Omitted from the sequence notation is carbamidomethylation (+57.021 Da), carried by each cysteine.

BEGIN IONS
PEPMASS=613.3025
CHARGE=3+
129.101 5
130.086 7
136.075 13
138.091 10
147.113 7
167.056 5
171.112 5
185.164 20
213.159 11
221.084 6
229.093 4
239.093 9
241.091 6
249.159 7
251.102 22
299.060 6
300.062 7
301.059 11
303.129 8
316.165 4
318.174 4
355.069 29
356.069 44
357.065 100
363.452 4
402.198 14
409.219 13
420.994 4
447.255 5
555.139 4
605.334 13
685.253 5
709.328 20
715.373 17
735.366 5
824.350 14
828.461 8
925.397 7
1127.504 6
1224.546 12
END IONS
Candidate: IVSSQVPTTTDANDSFR (very likely)
Mods: none | Theoretical neutral mass: 1836.8854 Da | Explained intensity: 25% | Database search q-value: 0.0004 | Protein: Hypothetical lipoprotein (Fjoh_2510, A5FGY9) | Taxon: Flavobacterium johnsoniae | Neutral mass: 1836.886 Da | Order not shown by the fragments: I1-V2, S3-V6, A12-D14, S15-R17
Fragment annotation:
- y3, 409.219
- y6, 709.328
- y7, 824.350
- y8, 925.397
- y10, 1127.504
- y11, 1224.546
- b2, 213.159
- a2, 185.164
- int. SSQ, 303.129
- int. VSSQ, 402.198

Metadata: Sampled organism(s): Flavobacterium johnsoniae. Recorded for this sample: strain: CJ1827 (streptomycin-resistant derivative of ATCC 17061); material: cell lysate; medium: Casitone Yeast Extract (CYE); extract: anti-GFP co-immunoprecipitation after DSSO cross-linking. Protease: trypsin. Acquisition instrument: Q Exactive Plus. Note that fragments of known charge are reported as if singly charged.